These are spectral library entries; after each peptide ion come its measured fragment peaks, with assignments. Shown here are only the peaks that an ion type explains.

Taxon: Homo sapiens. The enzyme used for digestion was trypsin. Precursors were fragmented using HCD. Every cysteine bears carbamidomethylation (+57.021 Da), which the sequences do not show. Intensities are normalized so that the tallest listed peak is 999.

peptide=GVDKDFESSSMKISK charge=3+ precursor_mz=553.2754
129.10|999[a2] 751.36|220[y13^2] 867.46|194[y8] 693.40|192[y6] 780.43|161[y7]
157.10|155[b2] 234.14|138[y2] 791.36|122[b7] 662.31|122[b6] 434.23|114[y8^2]
606.36|96[y5] 347.23|95[y3] 147.11|94[y1] 390.72|87[y7^2] 475.32|79[y4]
634.32|77[a6] 742.36|76[y13-H2O^2] 120.08|75[imm(F)] 244.13|74[a3] 515.24|74[b5]
693.85|73[y12^2] 130.09|67[y1-NH3] 347.20|67[y6^2] 460.26|54[int. SMKI] 501.24|53[y13^3]
996.50|46[y9] 629.80|46[y11^2] 359.16|44[int. DKD] 260.14|44[int. MK] 547.60|41[p-H2O^3 isotope]
216.13|39[y2-H2O] 860.38|37[b8-H2O] 1258.59|35[y11] 235.11|35[int. DF-CO] 547.27|32[p-H2O^3]
272.12|30[b3] 201.12|29[int. IS] 878.39|29[b8] 520.24|28[int. KDFE] 506.22|28[int. DKDF]
572.29|28[y10^2] 1143.56|27[y10] 497.23|27[b5-H2O] 1183.49|27[b11] 263.10|27[int. DF]
620.79|26[y11-H2O^2] 175.07|24[int. SS] 400.22|24[b4] 712.83|23[b13^2]
How sure: 99%

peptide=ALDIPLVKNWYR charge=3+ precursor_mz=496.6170
538.30|999[y8^2] 157.13|559[a2] 201.12|249[int. LD-CO] 1075.60|237[y8] 211.14|227[int. IP]
865.47|203[y6] 766.40|175[y5] 185.13|150[b2] 183.15|144[int. IP-CO] 652.36|140[y10^2]
638.30|123[y4] 300.15|107[b3] 978.55|76[y7] 310.21|68[int. PLV] 594.85|67[y9^2]
229.12|57[int. LD] 175.12|57[y1] 326.17|49[int. DIP] 529.79|38[y8-NH3^2] 524.26|28[y3]
383.70|22[y5^2] 489.78|17[y7^2] 228.17|17[int. VK] 136.08|17[imm(Y)] 643.36|16[y10-H2O^2]
338.18|16[y2] 433.24|11[y6^2]
How sure: 99%

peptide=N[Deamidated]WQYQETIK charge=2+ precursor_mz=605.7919
274.12|999[a2] 129.10|928[y1-H2O] 781.41|694[y6] 909.47|550[y7] 302.11|449[b2]
892.44|378[y7-NH3] 147.11|373[y1] 159.09|328[imm(W)] 284.10|253[b2-H2O] 101.07|235[imm(Q)]
130.09|201[y1-NH3] 618.35|187[y5] 136.08|167[imm(Y)] 490.29|159[y4] 361.25|145[y3]
430.17|137[b3] 343.23|129[y3-H2O] 891.45|121[y7-H2O] 446.23|102[y7-H2O^2] 260.20|97[y2]
292.13|95[int. QY] 601.32|78[y5-NH3] 215.14|68[int. TI] 102.06|63[imm(E)]
How sure: 99%